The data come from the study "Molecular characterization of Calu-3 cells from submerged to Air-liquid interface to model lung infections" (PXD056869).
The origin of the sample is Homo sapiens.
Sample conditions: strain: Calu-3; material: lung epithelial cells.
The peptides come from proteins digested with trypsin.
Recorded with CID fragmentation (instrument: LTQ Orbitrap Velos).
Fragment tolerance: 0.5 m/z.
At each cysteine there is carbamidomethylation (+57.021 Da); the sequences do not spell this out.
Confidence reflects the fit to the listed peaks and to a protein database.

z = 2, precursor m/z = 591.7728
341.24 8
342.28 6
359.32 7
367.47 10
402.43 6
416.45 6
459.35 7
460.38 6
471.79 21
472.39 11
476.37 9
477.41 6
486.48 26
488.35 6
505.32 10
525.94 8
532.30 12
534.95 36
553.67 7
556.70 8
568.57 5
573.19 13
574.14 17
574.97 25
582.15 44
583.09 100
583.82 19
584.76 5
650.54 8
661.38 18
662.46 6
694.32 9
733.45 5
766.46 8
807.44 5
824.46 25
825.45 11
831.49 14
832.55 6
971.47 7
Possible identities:
1. NPFYEYGHR [firm, 99%]
Precursor mass error: +4.8 ppm
Share of listed intensity explained: 49%
Bond coverage: 5 of 8
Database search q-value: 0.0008
Peptide ends: one end was not made by the enzyme
Peak identities: 532.30 = y4; 661.38 = y5; 824.46 = y6; 971.47 = y7; 486.48 = y7++; 534.95 = y8++; 359.32 = b3; 807.44 = y6-NH3; 525.94 = y8-H2O++; 341.24 = b3-H2O; 505.32 = b4-NH3; 583.09 = p-H2O++; 662.46 = y5 isotope; 825.45 = y6 isotope